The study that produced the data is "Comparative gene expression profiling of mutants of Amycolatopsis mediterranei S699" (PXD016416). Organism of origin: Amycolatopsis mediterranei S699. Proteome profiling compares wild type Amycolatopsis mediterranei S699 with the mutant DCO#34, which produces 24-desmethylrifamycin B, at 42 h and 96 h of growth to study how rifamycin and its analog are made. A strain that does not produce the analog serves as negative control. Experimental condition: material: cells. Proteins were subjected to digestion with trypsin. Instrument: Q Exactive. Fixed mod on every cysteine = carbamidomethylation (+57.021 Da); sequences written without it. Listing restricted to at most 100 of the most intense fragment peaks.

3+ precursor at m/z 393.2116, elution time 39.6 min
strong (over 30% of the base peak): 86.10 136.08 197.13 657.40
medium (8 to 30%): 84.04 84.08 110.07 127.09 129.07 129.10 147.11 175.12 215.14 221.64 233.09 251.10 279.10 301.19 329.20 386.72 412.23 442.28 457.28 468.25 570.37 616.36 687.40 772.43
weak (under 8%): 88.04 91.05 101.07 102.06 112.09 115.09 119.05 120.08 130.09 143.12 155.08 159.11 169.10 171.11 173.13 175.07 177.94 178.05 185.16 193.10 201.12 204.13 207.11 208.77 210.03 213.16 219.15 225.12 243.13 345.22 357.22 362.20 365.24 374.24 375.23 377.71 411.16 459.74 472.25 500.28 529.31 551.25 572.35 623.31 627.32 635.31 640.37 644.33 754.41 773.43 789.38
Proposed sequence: EIYDSLRPGK
Estimated confidence: very strong
Next best: none
Mods: none; Elemental formula: C52H84N14O17; Theoretical neutral mass: 1176.6139 Da; Precursor mass error: -0.8 ppm; Explained intensity: 63%; Backbone bonds with an ion: 8 of 9; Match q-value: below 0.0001; Source protein: DUF3039 domain-containing protein (RAM_13095, A0A9R0U7U6); Location: 74-83
Assigned peaks:
84.04  imm E-H2O
84.08  imm K-NH3
86.10  imm L/I
88.04  imm D
102.06  a(1)
112.09  imm R-NH3
127.09  int. PG-CO
129.10  y(1)-H2O
130.09  y(1)-NH3
136.08  imm Y
147.11  y(1)
155.08  int. PG
173.13  int. SL-CO
201.12  int. SL
204.13  y(2)
215.14  a(2)
225.12  b(2)-H2O
243.13  b(2)
251.10  int. YD-CO
279.10  int. YD
301.19  y(3)
329.20  y(6) 2+
357.22  int. SLR
377.71  y(7)-H2O 2+
386.72  y(7) 2+
457.28  y(4)
459.74  y(8)-NH3 2+
468.25  y(8) 2+
472.25  int. DSLR
570.37  y(5)
640.37  y(6)-NH3
657.40  y(6)
754.41  y(7)-H2O
772.43  y(7)